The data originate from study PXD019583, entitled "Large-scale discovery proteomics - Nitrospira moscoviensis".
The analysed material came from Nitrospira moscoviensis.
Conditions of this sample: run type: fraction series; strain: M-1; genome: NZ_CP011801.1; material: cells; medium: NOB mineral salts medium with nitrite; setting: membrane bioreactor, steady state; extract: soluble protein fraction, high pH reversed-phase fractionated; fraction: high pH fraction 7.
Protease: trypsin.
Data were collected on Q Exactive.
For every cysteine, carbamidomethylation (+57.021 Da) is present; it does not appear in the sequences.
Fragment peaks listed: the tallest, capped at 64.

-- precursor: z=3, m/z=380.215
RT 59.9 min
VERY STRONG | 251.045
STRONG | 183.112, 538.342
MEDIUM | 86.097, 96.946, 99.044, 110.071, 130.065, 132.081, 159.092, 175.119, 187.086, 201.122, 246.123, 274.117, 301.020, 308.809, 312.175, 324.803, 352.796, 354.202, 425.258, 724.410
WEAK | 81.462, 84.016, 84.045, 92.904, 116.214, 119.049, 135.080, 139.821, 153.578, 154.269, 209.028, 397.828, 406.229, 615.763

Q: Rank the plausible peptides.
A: EVVSWLLHR [99%]

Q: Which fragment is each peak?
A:
175.119: y1+
312.175: y2+
425.258: y3+
538.342: y4+
406.229: y6++
354.202: y5-NH3++
201.122: a2+
84.045: E-H2O immonium
86.097: L/I immonium
110.071: H immonium
159.092: W immonium

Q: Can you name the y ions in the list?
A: y1, y2, y3, y4 and y6.

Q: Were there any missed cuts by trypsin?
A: It has none.

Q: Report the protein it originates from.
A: Ribosomal RNA small subunit methyltransferase H (mraW, A0A0K2G7Z3), residues 4 to 12.